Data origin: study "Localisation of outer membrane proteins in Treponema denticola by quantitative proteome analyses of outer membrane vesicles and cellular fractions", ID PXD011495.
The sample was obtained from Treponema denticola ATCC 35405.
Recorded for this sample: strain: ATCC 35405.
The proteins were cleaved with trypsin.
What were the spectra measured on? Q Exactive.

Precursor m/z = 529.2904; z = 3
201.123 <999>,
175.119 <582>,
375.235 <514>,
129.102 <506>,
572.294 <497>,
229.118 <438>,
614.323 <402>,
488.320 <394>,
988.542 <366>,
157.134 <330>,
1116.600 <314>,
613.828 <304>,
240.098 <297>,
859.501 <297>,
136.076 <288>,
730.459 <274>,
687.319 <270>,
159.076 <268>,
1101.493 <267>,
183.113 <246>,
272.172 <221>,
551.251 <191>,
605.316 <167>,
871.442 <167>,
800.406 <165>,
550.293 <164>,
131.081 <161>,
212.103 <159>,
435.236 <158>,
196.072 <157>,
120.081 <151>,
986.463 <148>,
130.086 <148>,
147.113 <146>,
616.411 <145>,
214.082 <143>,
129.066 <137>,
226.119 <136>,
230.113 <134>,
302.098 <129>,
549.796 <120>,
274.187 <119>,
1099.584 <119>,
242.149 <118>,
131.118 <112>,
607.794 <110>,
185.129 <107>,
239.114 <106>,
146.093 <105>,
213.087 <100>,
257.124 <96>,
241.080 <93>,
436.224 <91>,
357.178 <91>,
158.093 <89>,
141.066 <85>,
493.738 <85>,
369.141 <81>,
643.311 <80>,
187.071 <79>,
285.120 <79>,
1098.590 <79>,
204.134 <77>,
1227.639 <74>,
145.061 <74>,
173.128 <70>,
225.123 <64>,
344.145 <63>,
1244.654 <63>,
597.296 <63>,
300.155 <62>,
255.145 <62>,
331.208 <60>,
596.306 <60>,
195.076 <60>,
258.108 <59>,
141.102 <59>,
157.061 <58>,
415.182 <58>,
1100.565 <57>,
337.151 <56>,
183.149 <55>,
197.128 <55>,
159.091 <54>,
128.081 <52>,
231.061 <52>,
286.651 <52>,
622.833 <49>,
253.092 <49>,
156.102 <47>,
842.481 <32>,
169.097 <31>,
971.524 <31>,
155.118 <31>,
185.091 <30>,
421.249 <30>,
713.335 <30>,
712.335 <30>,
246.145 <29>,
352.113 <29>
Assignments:
m/z 201.123: a2
m/z 175.119: y1
m/z 375.235: y3
m/z 229.118: b2
m/z 614.323: y10-NH3 2+
m/z 488.320: y4
m/z 988.542: y8
m/z 1116.600: y9
m/z 613.828: y10-H2O 2+
m/z 859.501: y7
m/z 730.459: y6
m/z 550.293: y9-NH3 2+
m/z 616.411: y5
m/z 549.796: y9-H2O 2+
m/z 274.187: y2
m/z 1099.584: y9-NH3
m/z 357.178: int DIQ
m/z 158.093: y1-NH3
m/z 1098.590: y9-H2O
m/z 1227.639: y10-NH3
m/z 1244.654: y10
m/z 622.833: y10 2+
m/z 842.481: y7-NH3
m/z 971.524: y8-NH3
m/z 421.249: y7-H2O 2+
Candidate: IDIQQEENKITVR
Chance of being right: 0.99
Mass error: +1.4 ppm; Bonds covered: 11 of 12; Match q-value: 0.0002; From protein: DNA topoisomerase (ATP-hydrolyzing) (TDE_2245, Q73KH3); Residues: 66-78; Organism: Treponema denticola; Precursor neutral mass: 1584.849 Da; Order not fixed by the main ion series: I1-D2
Probable co-eluting peptide: GSSAAIDDAIDHYPR, charge 3, m/z 529.92; its peaks: b2 145.061, y2 272.172, y3 435.236, y4 572.294, y5 687.319, y6 800.406, y7 871.442, y8 986.463, y9 1101.493